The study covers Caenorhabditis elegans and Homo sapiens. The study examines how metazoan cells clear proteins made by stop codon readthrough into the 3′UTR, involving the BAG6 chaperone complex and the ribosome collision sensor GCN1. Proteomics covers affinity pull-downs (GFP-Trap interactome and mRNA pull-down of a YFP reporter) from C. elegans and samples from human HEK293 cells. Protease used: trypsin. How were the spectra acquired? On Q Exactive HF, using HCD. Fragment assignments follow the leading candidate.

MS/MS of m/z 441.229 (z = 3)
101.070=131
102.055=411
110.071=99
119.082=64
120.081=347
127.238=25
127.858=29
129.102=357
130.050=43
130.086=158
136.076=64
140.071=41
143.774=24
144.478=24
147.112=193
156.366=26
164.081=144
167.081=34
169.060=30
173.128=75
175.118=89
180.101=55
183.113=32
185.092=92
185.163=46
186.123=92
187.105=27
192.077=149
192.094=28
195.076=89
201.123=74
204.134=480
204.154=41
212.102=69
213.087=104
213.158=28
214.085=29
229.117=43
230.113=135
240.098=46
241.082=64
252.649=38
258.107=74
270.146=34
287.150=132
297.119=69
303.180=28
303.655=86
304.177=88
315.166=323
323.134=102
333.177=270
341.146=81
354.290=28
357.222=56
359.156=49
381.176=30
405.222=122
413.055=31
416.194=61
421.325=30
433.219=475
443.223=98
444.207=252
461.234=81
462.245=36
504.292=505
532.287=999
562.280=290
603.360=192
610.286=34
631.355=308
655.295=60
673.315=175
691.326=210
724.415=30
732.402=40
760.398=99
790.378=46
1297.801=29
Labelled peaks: 147.112 -> y1 | 204.134 -> y2 | 333.177 -> y3 | 461.234 -> y4 | 562.280 -> y5 | 691.326 -> y6 | 304.177 -> b2 | 433.219 -> b3 | 532.287 -> b4 | 631.355 -> b5 | 760.398 -> b6 | 129.102 -> y1-H2O | 130.086 -> y1-NH3 | 186.123 -> y2-H2O | 187.105 -> y2-NH3 | 315.166 -> y3-H2O | 443.223 -> y4-H2O | 444.207 -> y4-NH3 | 673.315 -> y6-H2O | 287.150 -> b2-NH3 | 416.194 -> b3-NH3 | 405.222 -> a3 | 504.292 -> a4 | 603.360 -> a5 | 732.402 -> a6 | 201.123 -> int EV-CO | 212.102 -> int TQ-H2O | 229.117 -> int EV | 230.113 -> int TQ | 240.098 -> int QE-H2O | 258.107 -> int QE | 341.146 -> int ETQ-H2O | 359.156 -> int ETQ | 101.070 -> imm Q | 102.055 -> imm E | 120.081 -> imm F
Candidate: FREVVETQEGK
Assignment confidence: very high
Other contenders: nothing close
Elemental formula: C57H92N16O20 | Calculated mass: 1320.6674 Da | Matched intensity: 76% | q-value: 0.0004 | From protein: Large ribosomal subunit protein mL66 (MRPS18A, Q9NVS2) | Protein positions: 35-45 | Taxon: Homo sapiens | Precursor neutral mass: 1320.665 Da | Peptide ends: one end was not made by the enzyme